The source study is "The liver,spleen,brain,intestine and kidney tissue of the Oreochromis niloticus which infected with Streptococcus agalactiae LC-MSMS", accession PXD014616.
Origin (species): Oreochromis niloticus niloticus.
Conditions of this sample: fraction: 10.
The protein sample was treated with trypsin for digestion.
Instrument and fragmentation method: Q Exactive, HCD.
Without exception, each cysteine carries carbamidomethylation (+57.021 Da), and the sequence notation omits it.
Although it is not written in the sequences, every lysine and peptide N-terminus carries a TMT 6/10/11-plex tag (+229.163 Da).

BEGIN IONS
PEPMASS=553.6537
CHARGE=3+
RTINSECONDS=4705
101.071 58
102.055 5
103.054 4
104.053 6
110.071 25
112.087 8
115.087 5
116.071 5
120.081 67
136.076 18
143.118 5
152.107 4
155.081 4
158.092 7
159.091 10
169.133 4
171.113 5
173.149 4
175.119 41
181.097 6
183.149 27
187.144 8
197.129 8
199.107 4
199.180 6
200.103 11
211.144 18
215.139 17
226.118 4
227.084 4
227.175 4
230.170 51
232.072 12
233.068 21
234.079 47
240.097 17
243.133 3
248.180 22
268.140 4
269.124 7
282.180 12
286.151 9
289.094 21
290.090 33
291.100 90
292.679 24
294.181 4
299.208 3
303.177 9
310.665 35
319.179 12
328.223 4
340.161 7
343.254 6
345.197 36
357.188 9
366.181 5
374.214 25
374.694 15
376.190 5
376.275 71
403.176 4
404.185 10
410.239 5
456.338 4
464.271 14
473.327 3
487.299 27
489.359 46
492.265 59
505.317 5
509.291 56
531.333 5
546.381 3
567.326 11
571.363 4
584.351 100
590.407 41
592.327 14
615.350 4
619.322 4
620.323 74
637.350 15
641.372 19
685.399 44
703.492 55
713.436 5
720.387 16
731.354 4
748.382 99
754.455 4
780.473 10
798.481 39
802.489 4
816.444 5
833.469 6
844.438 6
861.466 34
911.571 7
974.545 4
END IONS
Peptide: DFQQLLTPLAQR
ID confidence: 99%
PTMs: only the fixed ones; Molecular formula: C72[13C]4H124N19[15N]O21; Calculated mass: 1657.9354 Da; Explained intensity: 55%; Backbone bonds with an ion: 11 of 11; Source protein: Spectrin beta chain (SPTB, A0A669F657); Stretches of unproven order: none
What each peak is:
| m/z | ion |
|---|---|
| 175.119 | y1+ |
| 303.177 | y2+ |
| 374.214 | y3+ |
| 487.299 | y4+ |
| 584.351 | y5+ |
| 292.679 | y5++ |
| 685.399 | y6+ |
| 798.481 | y7+ |
| 911.571 | y8+ |
| 345.197 | b1+ |
| 492.265 | b2+ |
| 620.323 | b3+ |
| 748.382 | b4+ |
| 861.466 | b5+ |
| 974.545 | b6+ |
| 158.092 | y1-NH3+ |
| 286.151 | y2-NH3+ |
| 357.188 | y3-NH3+ |
| 567.326 | y5-NH3+ |
| 780.473 | y7-H2O+ |
| 731.354 | b4-NH3+ |
| 844.438 | b5-NH3+ |
| 464.271 | a2+ |
| 592.327 | a3+ |
| 720.387 | a4+ |
| 833.469 | a5+ |
| 171.113 | TP-CO internal |
| 181.097 | TP-H2O internal |
| 183.149 | PL-CO internal |
| 187.144 | LT-CO internal |
| 197.129 | LT-H2O internal |
| 199.107 | TP internal |
| 199.180 | LL-CO internal |
| 200.103 | AQ internal |
| 211.144 | PL internal |
| 215.139 | LT internal |
| 227.175 | LL internal |
| 282.180 | PLA internal |
| 328.223 | LLT internal |
| 410.239 | PLAQ internal |
| 101.071 | immonium Q |
| 112.087 | immonium R-NH3 |
| 120.081 | immonium F |
| 230.170 | tag ion |